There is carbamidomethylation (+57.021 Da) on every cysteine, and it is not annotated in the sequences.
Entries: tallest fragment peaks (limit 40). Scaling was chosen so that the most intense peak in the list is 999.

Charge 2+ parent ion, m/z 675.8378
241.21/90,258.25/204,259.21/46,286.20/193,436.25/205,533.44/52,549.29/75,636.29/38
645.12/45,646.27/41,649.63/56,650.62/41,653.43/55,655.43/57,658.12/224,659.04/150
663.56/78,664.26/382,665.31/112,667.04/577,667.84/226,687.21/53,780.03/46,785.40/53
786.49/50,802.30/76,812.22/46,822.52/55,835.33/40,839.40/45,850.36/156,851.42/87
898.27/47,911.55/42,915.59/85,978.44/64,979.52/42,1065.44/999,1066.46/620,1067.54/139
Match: WVSQWDISTTK, 99%
Modified residues: none
Molecular formula: C62H91N15O19
Monoisotopic mass: 1349.6616 Da
Error: -0.4 ppm
Explained intensity: 70%
Bond coverage: 6 of 10
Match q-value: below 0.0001
Stretches of unproven order: W1-V2, S8-K11
Matched peaks:
258.25,a2
286.20,b2
436.25,y4
533.44,y9++
549.29,y5
664.26,y6
665.31,y6 isotope
667.04,p-H2O++
687.21,b5
785.40,b6-NH3
802.30,b6
850.36,y7
851.42,y7 isotope
898.27,b7-NH3
978.44,y8
979.52,y8 isotope
1065.44,y9
1066.46,y9 isotope

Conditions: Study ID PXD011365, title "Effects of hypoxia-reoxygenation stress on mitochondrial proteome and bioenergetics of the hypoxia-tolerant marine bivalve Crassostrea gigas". Biological source: Magallana gigas. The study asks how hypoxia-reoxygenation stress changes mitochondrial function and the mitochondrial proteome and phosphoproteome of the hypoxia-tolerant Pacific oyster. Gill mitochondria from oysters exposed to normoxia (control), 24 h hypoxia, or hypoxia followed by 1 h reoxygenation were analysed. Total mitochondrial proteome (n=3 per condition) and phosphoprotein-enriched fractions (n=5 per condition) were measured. The sample: material: gill mitochondria; extract: phosphoprotein-enriched mitochondrial proteins. Peptides were produced with trypsin as the protease. The fragment scans are low resolution (about ±0.5 m/z).